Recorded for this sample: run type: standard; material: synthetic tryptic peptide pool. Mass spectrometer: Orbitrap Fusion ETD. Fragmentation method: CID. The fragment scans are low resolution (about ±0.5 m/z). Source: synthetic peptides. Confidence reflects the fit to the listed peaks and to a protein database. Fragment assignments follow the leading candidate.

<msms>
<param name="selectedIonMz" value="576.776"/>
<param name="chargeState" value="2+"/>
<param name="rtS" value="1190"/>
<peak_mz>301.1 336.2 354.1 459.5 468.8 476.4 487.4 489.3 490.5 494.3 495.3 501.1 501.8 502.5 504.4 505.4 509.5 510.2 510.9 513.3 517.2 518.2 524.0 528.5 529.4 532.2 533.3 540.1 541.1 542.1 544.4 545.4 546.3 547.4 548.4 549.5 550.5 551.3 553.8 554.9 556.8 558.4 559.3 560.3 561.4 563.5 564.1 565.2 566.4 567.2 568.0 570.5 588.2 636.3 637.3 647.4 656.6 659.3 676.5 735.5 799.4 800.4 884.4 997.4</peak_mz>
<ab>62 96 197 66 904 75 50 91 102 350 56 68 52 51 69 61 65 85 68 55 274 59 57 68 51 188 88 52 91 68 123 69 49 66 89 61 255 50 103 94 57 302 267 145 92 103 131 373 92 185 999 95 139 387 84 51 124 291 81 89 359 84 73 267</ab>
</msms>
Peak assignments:
mz,ion
568.0,prec-H2O²⁺
468.8,y8²⁺
636.3,y6
565.2,y5
799.4,y7
494.3,y4
659.3,b6
517.2,b4
997.4,b9
354.1,b3
588.2,b5
336.2,b3-H2O
566.4,y5 isotope
489.3,a4
637.3,y6 isotope
800.4,y7 isotope
884.4,b8
518.2,b4 isotope
495.3,y4 isotope
Suggested sequence: SEHYAAPQLH, probability 99%
Theoretical neutral mass: 1151.5360 Da; Share of listed intensity explained: 55%; Bonds covered: 7 of 9; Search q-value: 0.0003; Neutral mass: 1151.537 Da; Peptide ends: one end was not made by the enzyme